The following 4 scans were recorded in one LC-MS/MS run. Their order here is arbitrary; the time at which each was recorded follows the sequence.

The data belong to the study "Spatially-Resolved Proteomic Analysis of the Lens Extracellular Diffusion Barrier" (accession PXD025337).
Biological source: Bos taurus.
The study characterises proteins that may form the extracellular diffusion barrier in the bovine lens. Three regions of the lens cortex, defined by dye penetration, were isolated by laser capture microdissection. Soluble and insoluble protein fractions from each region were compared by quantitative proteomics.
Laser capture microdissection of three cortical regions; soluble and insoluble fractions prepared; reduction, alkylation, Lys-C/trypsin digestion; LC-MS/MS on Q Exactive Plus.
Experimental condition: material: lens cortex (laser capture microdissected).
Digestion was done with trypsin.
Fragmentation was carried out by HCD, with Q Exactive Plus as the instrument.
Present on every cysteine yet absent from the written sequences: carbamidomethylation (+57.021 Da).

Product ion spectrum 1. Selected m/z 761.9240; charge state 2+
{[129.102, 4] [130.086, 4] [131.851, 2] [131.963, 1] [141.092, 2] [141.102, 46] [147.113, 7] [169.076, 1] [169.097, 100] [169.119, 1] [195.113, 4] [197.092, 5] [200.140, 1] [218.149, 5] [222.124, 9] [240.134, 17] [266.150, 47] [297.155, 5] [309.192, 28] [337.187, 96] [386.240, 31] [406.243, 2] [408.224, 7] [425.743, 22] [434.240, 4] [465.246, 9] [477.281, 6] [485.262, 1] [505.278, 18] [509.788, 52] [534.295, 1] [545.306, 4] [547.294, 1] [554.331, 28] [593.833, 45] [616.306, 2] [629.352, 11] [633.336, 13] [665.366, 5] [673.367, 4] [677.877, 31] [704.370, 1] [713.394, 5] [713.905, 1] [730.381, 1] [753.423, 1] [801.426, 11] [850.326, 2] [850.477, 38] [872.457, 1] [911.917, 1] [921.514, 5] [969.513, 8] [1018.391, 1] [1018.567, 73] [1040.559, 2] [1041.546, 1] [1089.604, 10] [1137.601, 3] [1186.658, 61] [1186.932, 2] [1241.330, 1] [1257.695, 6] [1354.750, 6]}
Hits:
- PAPAPAPAPAQPAPAAK [confident]
Ions assigned: b2 at 169.097 | b4 at 337.187 | y11 at 1018.567 | y13 at 1186.658 | y11(2+) at 509.788 | b3 at 266.150 | a2 at 141.102 | y13(2+) at 593.833 | y9 at 850.477 | y4 at 386.240 | y15(2+) at 677.877 | a4 at 309.192 | y6 at 554.331 | y9(2+) at 425.743 | b6 at 505.278 | int(APA) at 240.134 | y14(2+) at 629.352 | y12 at 1089.604 | int(PAPAQ) at 465.246 | b11 at 969.513 | int(PAPAA) at 408.224 | y1 at 147.113 | y15 at 1354.750 | a6 at 477.281 | y14 at 1257.695 | y10 at 921.514 | y16(2+) at 713.394 | y2 at 218.149 | int(PAQ) at 297.155 | y7-NH3 at 665.366 | y12(2+) at 545.306 | b8 at 673.367 | b5 at 434.240 | y1-H2O at 129.102 | y1-NH3 at 130.086 | b13 at 1137.601 | a5 at 406.243 | y2-H2O at 200.140 | y8 at 753.423
tR = 21.5 min

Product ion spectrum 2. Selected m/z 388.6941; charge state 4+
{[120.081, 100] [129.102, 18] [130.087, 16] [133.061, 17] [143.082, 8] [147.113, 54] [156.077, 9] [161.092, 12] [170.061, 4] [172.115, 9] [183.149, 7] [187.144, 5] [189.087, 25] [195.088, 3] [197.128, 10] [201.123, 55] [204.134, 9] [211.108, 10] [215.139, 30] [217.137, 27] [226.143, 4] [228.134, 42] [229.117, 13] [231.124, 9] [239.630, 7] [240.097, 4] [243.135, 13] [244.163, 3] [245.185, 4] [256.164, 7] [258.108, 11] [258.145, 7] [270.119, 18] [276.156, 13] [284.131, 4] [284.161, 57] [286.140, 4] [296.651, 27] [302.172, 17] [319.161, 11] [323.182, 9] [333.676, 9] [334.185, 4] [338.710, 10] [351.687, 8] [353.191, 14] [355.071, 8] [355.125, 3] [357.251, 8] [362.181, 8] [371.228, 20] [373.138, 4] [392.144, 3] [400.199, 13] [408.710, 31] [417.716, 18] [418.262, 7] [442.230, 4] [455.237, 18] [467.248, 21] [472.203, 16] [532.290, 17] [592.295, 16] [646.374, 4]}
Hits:
- VQEDFVEIHGKHN [confident]
Ions assigned: immonium F at 120.081 | b2 at 228.134 | y7-H2O(2+) at 408.710 | y5(2+) at 296.651 | y8(2+) at 467.248 | y4 at 455.237 | y2 at 270.119 | y7(2+) at 417.716 | y1 at 133.061 | b4 at 472.203 | y5 at 592.295 | y6(2+) at 353.191 | b2-NH3 at 211.108 | int(HGK) at 323.182 | int(QED) at 373.138 | int(EDF) at 392.144 | int(QED-H2O) at 355.125
tR = 27.8 min

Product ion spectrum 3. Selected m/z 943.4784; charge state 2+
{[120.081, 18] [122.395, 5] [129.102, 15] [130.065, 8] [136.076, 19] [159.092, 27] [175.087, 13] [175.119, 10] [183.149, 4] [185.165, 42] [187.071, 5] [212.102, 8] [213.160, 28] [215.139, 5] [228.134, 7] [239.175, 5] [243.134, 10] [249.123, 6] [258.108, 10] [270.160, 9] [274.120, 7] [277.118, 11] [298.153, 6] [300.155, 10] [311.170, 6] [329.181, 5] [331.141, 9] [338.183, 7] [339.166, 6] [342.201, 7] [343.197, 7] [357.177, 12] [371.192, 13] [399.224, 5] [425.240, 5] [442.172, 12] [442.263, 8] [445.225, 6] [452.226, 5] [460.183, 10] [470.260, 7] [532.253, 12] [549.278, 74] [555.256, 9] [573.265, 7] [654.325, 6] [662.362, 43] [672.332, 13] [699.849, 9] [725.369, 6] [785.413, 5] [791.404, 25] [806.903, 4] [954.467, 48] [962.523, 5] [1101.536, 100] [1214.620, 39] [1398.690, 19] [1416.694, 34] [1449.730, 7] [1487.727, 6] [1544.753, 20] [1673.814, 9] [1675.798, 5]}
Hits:
- VLEGAW[Oxidation]IFYELPNYR [probable]
Ions assigned: y8 at 1101.536 | y4 at 549.278 | y7 at 954.467 | y5 at 662.362 | a2 at 185.165 | y9 at 1214.620 | y10 at 1416.694 | b2 at 213.160 | immonium W at 159.092 | y6 at 791.404 | y12 at 1544.753 | immonium Y at 136.076 | y10-H2O at 1398.690 | immonium F at 120.081 | int(LEGA) at 371.192 | b6 at 672.332 | y4-NH3 at 532.253 | int(EGA) at 258.108 | int(LEG) at 300.155 | y1 at 175.119 | int(LE) at 243.134 | int(EGAW[Oxidation]) at 460.183 | y10-H2O(2+) at 699.849 | int(GAW[Oxidation]) at 331.141 | int(PN) at 212.102 | a5 at 442.263 | b5 at 470.260 | int(AW[Oxidation]) at 274.120 | y2 at 338.183 | b3 at 342.201 | b6-H2O at 654.325 | y11 at 1487.727 | int(LE-CO) at 215.139 | int(EG) at 187.071 | y3 at 452.226 | b4 at 399.224 | b7 at 785.413
tR = 59.0 min

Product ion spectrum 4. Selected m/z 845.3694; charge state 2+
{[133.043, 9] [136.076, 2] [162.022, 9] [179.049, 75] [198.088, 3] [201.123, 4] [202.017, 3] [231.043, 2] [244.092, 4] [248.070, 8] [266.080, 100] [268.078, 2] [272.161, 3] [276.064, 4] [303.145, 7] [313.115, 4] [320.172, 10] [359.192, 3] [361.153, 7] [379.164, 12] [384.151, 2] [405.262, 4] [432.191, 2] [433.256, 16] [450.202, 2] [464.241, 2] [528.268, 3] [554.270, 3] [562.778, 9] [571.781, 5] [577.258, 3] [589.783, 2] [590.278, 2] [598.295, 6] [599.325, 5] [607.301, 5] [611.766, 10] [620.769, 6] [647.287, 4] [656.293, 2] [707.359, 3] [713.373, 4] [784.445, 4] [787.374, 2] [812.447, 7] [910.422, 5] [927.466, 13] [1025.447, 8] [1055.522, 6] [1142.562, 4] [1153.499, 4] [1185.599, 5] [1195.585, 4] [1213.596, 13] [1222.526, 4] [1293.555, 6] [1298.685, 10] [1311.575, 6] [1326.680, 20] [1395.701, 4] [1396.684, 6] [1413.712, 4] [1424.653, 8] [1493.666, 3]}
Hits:
- YRLPS[Phospho]NVDQSALSC [confident]
Ions assigned: y2 at 266.080 | y1 at 179.049 | b12-H3PO4 at 1326.680 | b3 at 433.256 | b8-H3PO4 at 927.466 | b11-H3PO4 at 1213.596 | y3 at 379.164 | b10-H2O(2+) at 611.766 | b2 at 320.172 | immonium C(cam) at 133.043 | y2-H2O at 248.070 | b12 at 1424.653 | b8 at 1025.447 | b2-NH3 at 303.145 | y3-H2O at 361.153 | b7-H3PO4 at 812.447 | b9-H3PO4 at 1055.522 | b11 at 1311.575 | b11-H2O at 1293.555 | b10(2+) at 620.769 | b11-H3PO4(2+) at 607.301 | b7 at 910.422 | b10-H3PO4(2+) at 571.781 | b5-H3PO4 at 599.325 | y6-H2O at 647.287 | a3 at 405.262 | int(LS) at 201.123 | b13-H3PO4 at 1413.712 | b10-H3PO4 at 1142.562 | b6-H3PO4 at 713.373 | b9 at 1153.499 | b10-H2O at 1222.526 | int(DQ) at 244.092 | b9-H3PO4(2+) at 528.268 | int(SALS) at 359.192 | b9(2+) at 577.258 | int(SAL) at 272.161 | b13-H2O at 1493.666 | b13-H3PO4(2+) at 707.359 | b11(2+) at 656.293 | immonium Y at 136.076 | b8-H3PO4(2+) at 464.241 | y4-H2O at 432.191 | y4 at 450.202
tR = 37.5 min